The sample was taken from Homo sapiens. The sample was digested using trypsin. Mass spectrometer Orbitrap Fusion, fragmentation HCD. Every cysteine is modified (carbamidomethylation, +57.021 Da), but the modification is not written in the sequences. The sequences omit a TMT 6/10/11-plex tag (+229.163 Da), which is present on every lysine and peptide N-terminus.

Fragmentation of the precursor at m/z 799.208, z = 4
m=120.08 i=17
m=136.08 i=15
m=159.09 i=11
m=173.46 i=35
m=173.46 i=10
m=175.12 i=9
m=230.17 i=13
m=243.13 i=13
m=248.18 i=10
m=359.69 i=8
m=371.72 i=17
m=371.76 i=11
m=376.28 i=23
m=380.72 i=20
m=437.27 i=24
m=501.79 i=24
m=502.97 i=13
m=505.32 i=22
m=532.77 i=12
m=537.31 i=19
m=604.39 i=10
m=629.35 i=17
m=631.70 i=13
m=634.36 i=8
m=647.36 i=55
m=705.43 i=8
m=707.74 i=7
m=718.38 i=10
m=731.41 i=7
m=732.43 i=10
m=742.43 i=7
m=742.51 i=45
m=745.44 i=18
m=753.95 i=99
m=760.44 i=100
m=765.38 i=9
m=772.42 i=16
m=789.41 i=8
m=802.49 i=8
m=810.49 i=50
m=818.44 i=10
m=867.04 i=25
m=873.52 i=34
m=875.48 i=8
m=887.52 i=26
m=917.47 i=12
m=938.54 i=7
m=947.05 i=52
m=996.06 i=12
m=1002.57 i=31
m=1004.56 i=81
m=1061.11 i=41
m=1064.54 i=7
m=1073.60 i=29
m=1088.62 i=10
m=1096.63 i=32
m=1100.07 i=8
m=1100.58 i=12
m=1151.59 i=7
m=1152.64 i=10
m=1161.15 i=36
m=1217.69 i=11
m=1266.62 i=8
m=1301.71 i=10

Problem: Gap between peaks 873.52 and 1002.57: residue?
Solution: It works out to 129.05, which fits glutamate (E) (residue mass 129.04).

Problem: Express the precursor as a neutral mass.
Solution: Computed: 3192.803 Da. Method: (m/z − 1.00728) × 4.

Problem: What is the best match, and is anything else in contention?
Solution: ASGTTLLEALDCILPPTRPTDKPLR
Estimated probability: 99%
Other possibilities: none

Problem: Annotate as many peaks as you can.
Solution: b6 at 760.44, y11^2+ at 753.95, y15^2+ at 1004.56, b5 at 647.36, y14^2+ at 947.05, y12^2+ at 810.49, y4 at 742.51, y16^2+ at 1061.11, y18^2+ at 1161.15, b7 at 873.52, y17^2+ at 1096.63, b8 at 1002.57, b9 at 1073.60, y13^2+ at 867.04, y11-17^2+ at 745.44, b5-18 at 629.35, cleaved tag at 230.17, LE internal at 243.13, y14^3+ at 631.70, y11^3+ at 502.97, y15-17^2+ at 996.06, y19^2+ at 1217.69, y4^2+ at 371.76, b11 at 1301.71, y1 at 175.12, y10^2+ at 705.43, y14-17^2+ at 938.54, b6-18 at 742.43, y17^3+ at 731.41, y16^3+ at 707.74

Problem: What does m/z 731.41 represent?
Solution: The peak at m/z 731.41 comes from y17^3+, that is, the last 17 residues (ALDCILPPTRPTDKPLR), charge 3+.

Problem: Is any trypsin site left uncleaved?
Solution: No site was missed.